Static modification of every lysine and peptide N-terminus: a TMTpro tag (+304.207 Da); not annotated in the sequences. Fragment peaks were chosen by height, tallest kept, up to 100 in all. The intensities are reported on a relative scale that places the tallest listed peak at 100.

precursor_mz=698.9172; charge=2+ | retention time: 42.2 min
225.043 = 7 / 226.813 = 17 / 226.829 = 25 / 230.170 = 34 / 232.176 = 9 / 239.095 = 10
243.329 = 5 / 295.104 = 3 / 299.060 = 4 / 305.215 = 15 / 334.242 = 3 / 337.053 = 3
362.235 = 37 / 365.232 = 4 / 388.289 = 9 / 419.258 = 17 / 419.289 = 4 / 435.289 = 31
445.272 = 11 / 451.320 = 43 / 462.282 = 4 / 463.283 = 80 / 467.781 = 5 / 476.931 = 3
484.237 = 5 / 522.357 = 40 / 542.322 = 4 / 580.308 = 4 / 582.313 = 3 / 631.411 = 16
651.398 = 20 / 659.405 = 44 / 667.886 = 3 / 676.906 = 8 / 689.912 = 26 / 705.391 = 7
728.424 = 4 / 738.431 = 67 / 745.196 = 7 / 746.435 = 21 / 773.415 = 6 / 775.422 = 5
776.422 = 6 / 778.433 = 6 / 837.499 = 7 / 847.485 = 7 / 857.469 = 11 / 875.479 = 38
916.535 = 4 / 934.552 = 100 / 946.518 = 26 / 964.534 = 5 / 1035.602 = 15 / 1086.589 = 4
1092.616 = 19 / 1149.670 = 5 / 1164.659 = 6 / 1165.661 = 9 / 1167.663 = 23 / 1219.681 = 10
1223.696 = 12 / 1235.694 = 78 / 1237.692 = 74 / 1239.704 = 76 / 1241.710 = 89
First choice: GTPVSEAK, high
Modifications: only the fixed ones
Formula: C49[13C]14H107N11[15N]4O19
Calculated mass: 1395.8219 Da
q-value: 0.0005
Source protein: Prolyl oligopeptidase family protein (Bd3466, Q6MHS4)
Residues whose order the peaks leave open: none
Peak annotations: 934.55 is y6+; 463.28 is b2+; 738.43 is y4+; 659.41 is b4+; 451.32 is y1+; 522.36 is y2+; 875.48 is b6+; 362.24 is b1+; 435.29 is a2+; 689.91 is parent-H2O++; 946.52 is b7+; 746.44 is b5+; 651.40 is y3+; 419.26 is y5++; 631.41 is a4+; 305.22 is intact tag; 1035.60 is y7+; 857.47 is b6-H2O+; 445.27 is b2-H2O+; 847.49 is a6+; 837.50 is y5+; 467.78 is y6++; 484.24 is internal-PVSEA; 542.32 is b3-H2O+; 916.54 is y6-H2O+; 728.42 is b5-H2O+; 334.24 is a1+

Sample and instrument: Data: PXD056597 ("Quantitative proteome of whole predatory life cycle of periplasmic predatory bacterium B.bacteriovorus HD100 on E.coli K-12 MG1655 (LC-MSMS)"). Species sampled: Bdellovibrio bacteriovorus HD100. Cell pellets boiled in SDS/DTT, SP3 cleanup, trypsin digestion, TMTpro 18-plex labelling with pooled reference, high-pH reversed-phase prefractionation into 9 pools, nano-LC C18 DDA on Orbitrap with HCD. Sample conditions: strain: HD100 and K-12 MG1655; material: cell pellet; genotype: wild type; medium: Ca/HEPES buffer. The digestion used trypsin. Recorded on Orbitrap Fusion Lumos.